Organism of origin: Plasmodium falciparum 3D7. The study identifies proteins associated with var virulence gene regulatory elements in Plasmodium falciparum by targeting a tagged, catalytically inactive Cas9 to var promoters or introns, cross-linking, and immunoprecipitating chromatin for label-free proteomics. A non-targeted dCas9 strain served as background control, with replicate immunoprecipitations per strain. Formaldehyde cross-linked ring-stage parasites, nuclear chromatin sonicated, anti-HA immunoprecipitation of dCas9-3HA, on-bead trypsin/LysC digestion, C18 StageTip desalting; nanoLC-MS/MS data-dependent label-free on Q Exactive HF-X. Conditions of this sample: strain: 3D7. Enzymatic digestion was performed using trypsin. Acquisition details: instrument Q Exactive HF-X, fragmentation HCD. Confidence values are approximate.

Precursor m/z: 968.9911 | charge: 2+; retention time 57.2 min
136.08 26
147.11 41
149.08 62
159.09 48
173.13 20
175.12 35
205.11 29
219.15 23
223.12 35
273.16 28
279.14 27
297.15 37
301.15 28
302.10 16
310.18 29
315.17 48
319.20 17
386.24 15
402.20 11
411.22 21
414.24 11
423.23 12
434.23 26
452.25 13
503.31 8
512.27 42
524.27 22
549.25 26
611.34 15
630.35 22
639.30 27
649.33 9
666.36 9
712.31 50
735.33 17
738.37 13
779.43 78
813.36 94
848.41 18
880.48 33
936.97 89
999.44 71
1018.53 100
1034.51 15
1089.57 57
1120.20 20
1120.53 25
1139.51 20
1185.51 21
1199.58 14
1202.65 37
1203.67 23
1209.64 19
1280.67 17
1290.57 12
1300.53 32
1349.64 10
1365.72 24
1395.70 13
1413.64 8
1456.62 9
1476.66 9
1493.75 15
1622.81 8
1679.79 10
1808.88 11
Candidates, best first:
- KGEEQYLAPQYLNIDR (firm, 99%)
Mass error: -0.7 ppm
Backbone bonds with an ion: 9 of 15
Protein: RNA-binding protein, putative (PF3D7_1360900.1, C0H5J5)
Protein positions: 283-298
Neutral mass: 1935.968 Da
Ions assigned:
y1: 175.12
y5: 630.35
y8: 1018.53
y9: 1089.57
y10: 1202.65
y11: 1365.72
y12: 1493.75
y13: 1622.81
y15: 1808.88
b3: 315.17
b6: 735.33
b7: 848.41
b3-H2O: 297.15
Imm-Y: 136.08
Probably mixed in: KSM[Oxidation]NIM[Oxidation]NSFLVDTFEK, 2+, precursor 968.46. Ions: y1 147.11, y3 423.23, y4 524.27, y5 639.30, y6 738.37